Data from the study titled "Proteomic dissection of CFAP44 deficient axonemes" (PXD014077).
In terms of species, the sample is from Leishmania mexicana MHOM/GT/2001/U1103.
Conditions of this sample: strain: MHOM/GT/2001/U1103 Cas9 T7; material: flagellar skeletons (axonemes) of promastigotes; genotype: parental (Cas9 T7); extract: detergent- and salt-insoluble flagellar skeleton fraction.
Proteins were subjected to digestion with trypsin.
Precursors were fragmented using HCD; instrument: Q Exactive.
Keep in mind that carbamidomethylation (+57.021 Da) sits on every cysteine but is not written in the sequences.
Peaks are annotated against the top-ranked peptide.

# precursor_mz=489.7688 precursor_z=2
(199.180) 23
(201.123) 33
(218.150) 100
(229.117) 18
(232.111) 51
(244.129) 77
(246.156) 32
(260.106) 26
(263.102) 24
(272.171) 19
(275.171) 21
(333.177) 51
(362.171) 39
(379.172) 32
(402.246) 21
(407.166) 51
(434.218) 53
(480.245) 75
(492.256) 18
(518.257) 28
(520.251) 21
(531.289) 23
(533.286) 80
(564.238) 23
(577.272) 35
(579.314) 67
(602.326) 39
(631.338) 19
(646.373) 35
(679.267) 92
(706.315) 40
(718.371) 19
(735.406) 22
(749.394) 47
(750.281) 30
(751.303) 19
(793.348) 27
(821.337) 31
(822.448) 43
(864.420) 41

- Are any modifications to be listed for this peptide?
  No modifications to list.

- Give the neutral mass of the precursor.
  977.523 Da, from (m/z − 1.00728) × 2.

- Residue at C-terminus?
  Lysine (K).

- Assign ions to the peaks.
  y2 218.150 | y3 333.177 | y4 480.245 | y5 579.314 | y7 735.406 | b3 244.129 | y2-17 201.123 | y7-17 718.371 | int VFD 362.171

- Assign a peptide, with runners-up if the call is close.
  GVSGVVFDAK
Chance of being right: 99%

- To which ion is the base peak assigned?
  Ion y2 is the peak at m/z 218.150: the last 2 residues (AK), charge 1+.

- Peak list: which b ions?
  b3.

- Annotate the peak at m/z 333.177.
  It is y3 at m/z 333.177: the last 3 residues (DAK), charge 1+.

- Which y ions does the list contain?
  y2, y3, y4, y5 and y7.